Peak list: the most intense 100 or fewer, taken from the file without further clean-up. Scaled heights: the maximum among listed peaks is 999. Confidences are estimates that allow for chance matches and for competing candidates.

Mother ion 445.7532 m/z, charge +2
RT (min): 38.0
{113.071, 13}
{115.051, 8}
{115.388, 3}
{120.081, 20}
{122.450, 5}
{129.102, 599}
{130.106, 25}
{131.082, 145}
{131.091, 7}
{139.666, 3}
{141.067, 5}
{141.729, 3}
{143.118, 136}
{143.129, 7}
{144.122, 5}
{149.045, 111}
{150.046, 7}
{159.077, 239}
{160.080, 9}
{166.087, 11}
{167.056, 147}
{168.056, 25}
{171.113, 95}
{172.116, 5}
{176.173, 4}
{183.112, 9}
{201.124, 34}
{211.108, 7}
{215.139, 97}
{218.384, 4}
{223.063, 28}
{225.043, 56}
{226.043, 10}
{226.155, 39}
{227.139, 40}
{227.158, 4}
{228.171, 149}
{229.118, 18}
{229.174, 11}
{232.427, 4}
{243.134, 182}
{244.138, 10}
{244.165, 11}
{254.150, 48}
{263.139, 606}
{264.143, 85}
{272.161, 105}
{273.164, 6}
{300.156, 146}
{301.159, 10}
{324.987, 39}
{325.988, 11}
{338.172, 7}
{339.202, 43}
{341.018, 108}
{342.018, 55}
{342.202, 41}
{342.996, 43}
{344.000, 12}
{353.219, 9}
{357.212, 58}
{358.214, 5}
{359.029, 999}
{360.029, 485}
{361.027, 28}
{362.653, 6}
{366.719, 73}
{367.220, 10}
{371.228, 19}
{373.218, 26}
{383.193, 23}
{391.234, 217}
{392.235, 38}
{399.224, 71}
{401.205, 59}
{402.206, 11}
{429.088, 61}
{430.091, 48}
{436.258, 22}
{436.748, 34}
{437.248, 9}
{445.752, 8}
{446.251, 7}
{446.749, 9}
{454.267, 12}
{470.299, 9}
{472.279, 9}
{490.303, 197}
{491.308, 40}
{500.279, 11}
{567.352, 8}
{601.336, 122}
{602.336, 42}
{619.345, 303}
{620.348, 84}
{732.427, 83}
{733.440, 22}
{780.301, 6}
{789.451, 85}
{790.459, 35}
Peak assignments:
- y(1) +F, 166.09
- y(2) +P, 263.14
- y(3) +K, 391.23
- y(4) +V, 490.30
- y(5) +E, 619.35
- y(6) +L, 732.43
- y(6)++, 366.72
- y(7) +G, 789.45
- b(2) +TG, 159.08
- b(3) +L, 272.16
- b(4) +E, 401.21
- y(5)-H2O, 601.34
- b(2)-H2O, 141.07
- b(3)-H2O, 254.15
- b(4)-H2O, 383.19
- a(2), 131.08
- a(3), 244.17
- parent-H2O++, 436.75
- parent++, 445.75
- GL-CO internal, 143.12
- GL internal, 171.11
- EV-CO internal, 201.12
- EV-H2O internal, 211.11
- LE-CO internal, 215.14
- KP internal, 226.16
- VK internal, 228.17
- EV internal, 229.12
- LE internal, 243.13
- GLE internal, 300.16
- EVK-H2O internal, 339.20
- LEV internal, 342.20
- EVK internal, 357.21
- GLEV internal, 399.22
- EVKP internal, 454.27
- LEVK internal, 470.30
- F immonium, 120.08
- GL-CO internal isotope, 144.12
- b(2) isotope, 160.08
- GL internal isotope, 172.12
- KP internal isotope, 227.16
- VK internal isotope, 229.17
- LE internal isotope, 244.14
- y(2) isotope, 264.14
- b(3) isotope, 273.16
- GLE internal isotope, 301.16
- EVK internal isotope, 358.21
- y(6)++ isotope, 367.22
- y(3) isotope, 392.24
- b(4) isotope, 402.21
- parent-H2O++ isotope, 437.25
- parent++ isotope, 446.25
- y(4) isotope, 491.31
- y(5)-H2O isotope, 602.34
- y(5) isotope, 620.35
- y(7) isotope, 790.46
Top hit: TGLEVKPF
ID confidence: high
Elemental formula: C42H67N9O12
Calculated monoisotopic mass: 889.4909 Da
Protein match: Aspartoacylase (ASPA, P45381)
Position in protein: 44-51
Species: Homo sapiens
Observed mass: 889.492 Da
Order not shown by the fragments: none

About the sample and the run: The sample originates from Homo sapiens. Frag. method: HCD.